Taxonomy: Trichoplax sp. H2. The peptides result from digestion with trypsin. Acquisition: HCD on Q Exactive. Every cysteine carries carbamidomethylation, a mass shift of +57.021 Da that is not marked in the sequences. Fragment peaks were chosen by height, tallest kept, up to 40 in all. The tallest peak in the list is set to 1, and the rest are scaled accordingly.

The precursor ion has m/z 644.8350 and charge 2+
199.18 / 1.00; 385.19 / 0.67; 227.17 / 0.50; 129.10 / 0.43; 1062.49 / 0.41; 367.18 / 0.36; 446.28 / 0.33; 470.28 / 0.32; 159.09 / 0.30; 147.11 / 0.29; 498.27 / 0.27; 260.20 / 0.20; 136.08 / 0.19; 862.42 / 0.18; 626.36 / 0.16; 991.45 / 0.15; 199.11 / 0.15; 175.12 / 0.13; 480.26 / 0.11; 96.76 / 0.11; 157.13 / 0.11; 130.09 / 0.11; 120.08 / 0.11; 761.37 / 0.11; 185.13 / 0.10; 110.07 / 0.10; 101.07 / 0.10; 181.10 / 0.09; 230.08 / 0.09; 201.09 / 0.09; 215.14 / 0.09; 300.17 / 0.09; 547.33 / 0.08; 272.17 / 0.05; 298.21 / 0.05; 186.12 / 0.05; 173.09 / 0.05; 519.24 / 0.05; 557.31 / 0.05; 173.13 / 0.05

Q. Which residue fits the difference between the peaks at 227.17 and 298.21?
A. That is a gap of 71.04, so it matches alanine (A) (residue mass 71.04).

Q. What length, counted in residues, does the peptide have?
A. It has 11 residues.

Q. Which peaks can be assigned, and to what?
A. 147.11 y(1) +K, 519.24 y(4) +EQD, 761.37 y(6) +LE, 862.42 y(7) +T, 991.45 y(8) +E, 1062.49 y(9) +A, 227.17 b(2) +LL, 298.21 b(3) +A, 129.10 y(1)-H2O, 130.09 y(1)-NH3, 199.18 a(2), 101.07 immonium Q

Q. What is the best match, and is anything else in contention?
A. LLAETLEEQDK (prob. 99%)